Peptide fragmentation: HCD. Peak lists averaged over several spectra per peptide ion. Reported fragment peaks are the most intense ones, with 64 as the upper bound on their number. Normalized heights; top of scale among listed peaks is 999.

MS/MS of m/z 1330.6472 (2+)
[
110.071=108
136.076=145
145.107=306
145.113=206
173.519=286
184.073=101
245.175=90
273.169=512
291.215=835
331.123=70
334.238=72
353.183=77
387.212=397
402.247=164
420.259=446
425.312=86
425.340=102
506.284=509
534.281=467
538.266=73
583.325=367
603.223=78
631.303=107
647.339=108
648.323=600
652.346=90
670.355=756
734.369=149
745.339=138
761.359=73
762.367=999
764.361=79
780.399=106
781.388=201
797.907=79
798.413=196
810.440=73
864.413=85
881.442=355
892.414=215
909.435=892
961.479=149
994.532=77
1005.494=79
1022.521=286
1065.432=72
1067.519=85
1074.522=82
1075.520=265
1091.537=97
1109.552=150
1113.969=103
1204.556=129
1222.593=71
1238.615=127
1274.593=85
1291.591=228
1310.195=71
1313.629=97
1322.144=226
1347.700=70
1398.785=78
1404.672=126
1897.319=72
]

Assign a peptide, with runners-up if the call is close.
[+144.1021]-QNFNNFLSFLSENYQSYEK[+144.1021] [high]

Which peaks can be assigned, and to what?
m/z 136.076: immonium Y
m/z 145.107: tag ion
m/z 245.175: a1
m/z 273.169: b1
m/z 291.215: y1
m/z 331.123: int(SEN)
m/z 387.212: b2
m/z 402.247: y2-18
m/z 420.259: y2
m/z 506.284: a3
m/z 534.281: b3
m/z 583.325: y3
m/z 631.303: b4-17
m/z 648.323: b4
m/z 652.346: y4-18
m/z 670.355: y4
m/z 734.369: a5
m/z 745.339: b5-17
m/z 762.367: b5
m/z 780.399: y5-18
m/z 781.388: y5-17
m/z 798.413: y5
m/z 881.442: a6
m/z 892.414: b6-17
m/z 909.435: b6
m/z 961.479: y6
m/z 994.532: a7
m/z 1005.494: b7-17
m/z 1022.521: b7
m/z 1075.520: y7
m/z 1091.537: b8-18
m/z 1109.552: b8
m/z 1204.556: y8
m/z 1238.615: b9-18
m/z 1291.591: y9
m/z 1322.144: p-17^2
m/z 1404.672: y10

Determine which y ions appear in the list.
y1, y2, y3, y4, y5, y6, y7, y8, y9 and y10.

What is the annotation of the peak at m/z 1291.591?
m/z 1291.591 is y9: the last 9 residues (SENYQSYEK), charge 1+.

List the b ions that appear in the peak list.
b1, b2, b3, b4, b5, b6, b7 and b8.